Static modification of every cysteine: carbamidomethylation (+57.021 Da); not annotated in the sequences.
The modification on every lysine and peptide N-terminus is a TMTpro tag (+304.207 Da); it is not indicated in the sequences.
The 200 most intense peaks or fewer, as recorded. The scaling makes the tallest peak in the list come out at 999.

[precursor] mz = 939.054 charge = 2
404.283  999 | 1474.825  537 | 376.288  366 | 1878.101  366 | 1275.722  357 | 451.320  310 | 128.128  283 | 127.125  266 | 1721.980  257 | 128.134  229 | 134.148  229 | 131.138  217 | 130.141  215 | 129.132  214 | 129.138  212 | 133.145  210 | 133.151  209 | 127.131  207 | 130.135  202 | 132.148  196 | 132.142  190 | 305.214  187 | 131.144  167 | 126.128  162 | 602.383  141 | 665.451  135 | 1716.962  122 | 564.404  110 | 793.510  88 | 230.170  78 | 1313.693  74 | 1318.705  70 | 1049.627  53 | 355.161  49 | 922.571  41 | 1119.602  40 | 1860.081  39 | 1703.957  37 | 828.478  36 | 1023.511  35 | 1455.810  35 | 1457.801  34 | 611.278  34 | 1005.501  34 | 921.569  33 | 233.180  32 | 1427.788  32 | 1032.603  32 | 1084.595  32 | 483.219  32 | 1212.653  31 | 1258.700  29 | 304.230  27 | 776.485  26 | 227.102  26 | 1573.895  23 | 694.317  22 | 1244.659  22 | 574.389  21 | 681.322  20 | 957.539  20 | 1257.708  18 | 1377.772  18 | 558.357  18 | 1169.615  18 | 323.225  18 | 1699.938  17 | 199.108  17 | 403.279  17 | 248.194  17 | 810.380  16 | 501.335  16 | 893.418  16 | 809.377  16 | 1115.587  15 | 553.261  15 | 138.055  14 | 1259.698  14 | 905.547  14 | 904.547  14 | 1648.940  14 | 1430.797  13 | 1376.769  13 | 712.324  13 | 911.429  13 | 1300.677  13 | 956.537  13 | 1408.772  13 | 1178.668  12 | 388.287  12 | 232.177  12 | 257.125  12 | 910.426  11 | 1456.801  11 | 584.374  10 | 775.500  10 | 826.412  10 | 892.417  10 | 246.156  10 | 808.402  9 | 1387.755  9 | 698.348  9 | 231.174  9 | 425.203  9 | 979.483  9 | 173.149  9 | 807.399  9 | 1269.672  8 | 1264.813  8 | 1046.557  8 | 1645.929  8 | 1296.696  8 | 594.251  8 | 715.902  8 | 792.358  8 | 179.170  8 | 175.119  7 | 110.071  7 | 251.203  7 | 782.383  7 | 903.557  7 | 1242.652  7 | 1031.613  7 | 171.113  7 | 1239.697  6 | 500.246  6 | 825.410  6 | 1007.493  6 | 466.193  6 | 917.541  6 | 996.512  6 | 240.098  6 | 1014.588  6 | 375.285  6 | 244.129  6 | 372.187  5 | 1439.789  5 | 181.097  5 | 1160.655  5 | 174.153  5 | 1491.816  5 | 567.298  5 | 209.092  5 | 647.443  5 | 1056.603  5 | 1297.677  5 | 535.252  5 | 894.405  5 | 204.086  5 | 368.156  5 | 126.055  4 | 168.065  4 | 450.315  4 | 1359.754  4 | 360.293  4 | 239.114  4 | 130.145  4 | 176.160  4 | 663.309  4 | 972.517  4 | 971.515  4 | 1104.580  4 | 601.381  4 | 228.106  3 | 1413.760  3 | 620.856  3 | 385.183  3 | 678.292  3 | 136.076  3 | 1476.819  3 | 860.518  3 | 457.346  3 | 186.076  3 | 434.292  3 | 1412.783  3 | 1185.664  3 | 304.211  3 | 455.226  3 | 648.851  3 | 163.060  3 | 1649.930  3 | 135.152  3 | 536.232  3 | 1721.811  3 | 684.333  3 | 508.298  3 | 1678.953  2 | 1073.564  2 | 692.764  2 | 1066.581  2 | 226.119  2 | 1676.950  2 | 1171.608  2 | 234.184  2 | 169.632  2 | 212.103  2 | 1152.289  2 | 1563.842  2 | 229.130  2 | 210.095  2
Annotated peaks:
451.320 y1
564.404 y2
665.451 y3
793.510 y4
921.569 y5
1049.627 y6
1178.668 y7
1275.722 y8
1376.769 y9
404.283 b1
501.335 b2
602.383 b3
828.478 b5
956.537 b6
1084.595 b7
1212.653 b8
1313.693 b9
434.292 y1-NH3
647.443 y3-H2O
775.500 y4-H2O
776.485 y4-NH3
903.557 y5-H2O
904.547 y5-NH3
1031.613 y6-H2O
1032.603 y6-NH3
1160.655 y7-H2O
1257.708 y8-H2O
1258.700 y8-NH3
1359.754 y9-NH3
1455.810 y10-H2O
584.374 b3-H2O
1066.581 b7-H2O
1408.772 b10-H2O
376.288 a1
574.389 a3
1056.603 a7
171.113 internal PT-CO
181.097 internal PT-H2O
199.108 internal PT
209.092 internal PE-H2O
227.102 internal PE
229.130 internal QQ-CO
257.125 internal QQ
355.161 internal PEQ
385.183 internal QQQ
425.203 internal PTPE
483.219 internal PEQQ
553.261 internal PTPEQ
611.278 internal PEQQQ
681.322 internal PTPEQQ
712.324 internal PEQQQT
305.214 whole tag
126.128 reporter ion
127.125 reporter ion
127.131 reporter ion
128.128 reporter ion
128.134 reporter ion
129.132 reporter ion
129.138 reporter ion
130.135 reporter ion
130.141 reporter ion
130.145 reporter ion
131.138 reporter ion
131.144 reporter ion
132.142 reporter ion
132.148 reporter ion
133.145 reporter ion
133.151 reporter ion
134.148 reporter ion
135.152 reporter ion
210.095 internal PE-H2O isotope
228.106 internal PE isotope
905.547 y5-NH3 isotope
1259.698 y8-NH3 isotope
1377.772 y9 isotope
Best candidate: VPTPEQQQTIK (almost certain, 99%)
Modified residues: only the fixed ones
Elemental formula: C71[13C]14H143N17[15N]4O25
Explained intensity: 73%
Bond coverage: 10 of 10
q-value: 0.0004
Protein match: Spliceosome associated factor 3, U4/U6 recycling protein (SART3, A0A9F2R256)
Residues: 208-218
Species: Python bivittatus
Observed mass: 1876.093 Da
Stretches of unproven order: none

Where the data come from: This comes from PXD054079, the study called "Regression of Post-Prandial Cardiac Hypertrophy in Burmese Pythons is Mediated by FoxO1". Sample source (organism): Python bivittatus. Conditions of this sample: material: heart ventricle tissue; mixed: pooled feeding timepoints (TMT multiplex). Protein digestion was performed with trypsin. Measured on Q Exactive HF-X. The peak lists were processed by MaxQuant, which moves fragments of known charge to their 1+ m/z.